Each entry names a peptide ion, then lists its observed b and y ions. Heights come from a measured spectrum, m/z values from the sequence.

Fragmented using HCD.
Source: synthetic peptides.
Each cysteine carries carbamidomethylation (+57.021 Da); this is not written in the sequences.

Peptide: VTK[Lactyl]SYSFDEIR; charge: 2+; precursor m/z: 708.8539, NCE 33
[175.119,12] (y1+),[201.123,8] (b2+),[288.203,19] (y2+),[401.239,3] (b3+),[417.246,14] (y3+),[488.271,3] (b4+)
[532.273,8] (y4+),[608.796,4] (y9++),[679.341,12] (y5+),[766.373,39] (y6+),[929.436,45] (y7+),[1000.462,1] (b8+)
[1016.468,100] (y8+),[1216.584,30] (y9+),[1317.632,4] (y10+)

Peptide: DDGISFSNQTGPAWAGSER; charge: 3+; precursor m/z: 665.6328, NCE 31
[175.119,88] (y1+),[231.061,42] (b2+),[260.130,2] (y5++),[288.083,93] (b3+),[304.162,32] (y2+),[388.688,3] (y7++)
[391.194,15] (y3+),[401.167,32] (b4+),[437.214,26] (y8++),[448.215,66] (y4+),[465.725,4] (y9++),[488.199,8] (b5+)
[519.252,100] (y5+),[580.278,4] (y11++),[637.300,5] (y12++),[705.331,63] (y6+),[722.299,2] (b7+),[754.350,2] (y14++)
[776.369,30] (y7+),[836.342,6] (b8+),[854.408,4] (y16++),[873.421,66] (y8+),[930.443,45] (y9+),[940.432,2] (y18++)
[1031.490,19] (y10+),[1065.448,5] (b10+),[1122.470,3] (b11+),[1219.523,12] (b12+),[1273.592,3] (y12+),[1290.560,2] (b13+)
[1360.624,1] (y13+)

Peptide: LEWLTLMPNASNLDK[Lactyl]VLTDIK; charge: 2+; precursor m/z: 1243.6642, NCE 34
[147.113,21] (y1+),[243.134,80] (b2+),[260.197,36] (y2+),[429.213,87] (b3+),[476.271,23] (y4+),[542.297,16] (b4+)
[589.356,43] (y5+),[643.345,48] (b5+),[688.424,27] (y6+),[756.429,23] (b6+),[888.540,43] (y7+),[1003.567,24] (y8+)
[1317.726,21] (y11+),[1599.859,100] (y14+)